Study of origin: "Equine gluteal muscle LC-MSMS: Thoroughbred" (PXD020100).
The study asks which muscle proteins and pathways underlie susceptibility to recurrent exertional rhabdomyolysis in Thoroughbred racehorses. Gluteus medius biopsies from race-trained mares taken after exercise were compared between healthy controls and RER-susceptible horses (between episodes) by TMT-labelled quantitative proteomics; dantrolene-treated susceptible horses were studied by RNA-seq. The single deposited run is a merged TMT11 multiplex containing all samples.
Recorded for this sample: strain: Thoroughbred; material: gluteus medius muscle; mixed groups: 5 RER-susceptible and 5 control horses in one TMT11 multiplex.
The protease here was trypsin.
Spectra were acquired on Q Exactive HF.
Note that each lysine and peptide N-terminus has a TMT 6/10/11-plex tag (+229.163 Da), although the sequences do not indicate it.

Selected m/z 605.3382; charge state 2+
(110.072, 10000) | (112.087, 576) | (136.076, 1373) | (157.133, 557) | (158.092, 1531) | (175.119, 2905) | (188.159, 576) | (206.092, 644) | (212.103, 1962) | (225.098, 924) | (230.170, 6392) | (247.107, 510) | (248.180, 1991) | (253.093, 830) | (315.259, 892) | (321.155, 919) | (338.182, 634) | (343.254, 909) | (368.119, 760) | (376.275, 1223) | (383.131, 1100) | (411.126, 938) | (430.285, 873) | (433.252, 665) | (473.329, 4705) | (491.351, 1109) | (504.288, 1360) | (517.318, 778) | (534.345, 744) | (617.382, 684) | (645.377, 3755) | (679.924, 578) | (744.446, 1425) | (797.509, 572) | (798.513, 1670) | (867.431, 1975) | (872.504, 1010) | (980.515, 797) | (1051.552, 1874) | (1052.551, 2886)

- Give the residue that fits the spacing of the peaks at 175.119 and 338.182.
  The distance between the peaks is 163.063, which fits the residue mass of tyrosine (Y), 163.063.

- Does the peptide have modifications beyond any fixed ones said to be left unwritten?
  No, none.

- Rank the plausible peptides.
  1. LSSQVQYR - 0.99

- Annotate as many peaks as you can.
  112.087 -> Imm-R-NH3, 136.076 -> Imm-Y, 158.092 -> y(1)-NH3, 175.119 -> y(1), 230.170 -> intact tag, 315.259 -> a(1), 321.155 -> y(2)-NH3, 338.182 -> y(2), 343.254 -> b(1), 430.285 -> b(2), 517.318 -> b(3), 617.382 -> a(4), 645.377 -> b(4), 744.446 -> b(5), 867.431 -> y(7), 872.504 -> b(6)

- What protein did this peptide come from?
  Nebulin (NEB, F6U1P4), residues 7001 to 7008.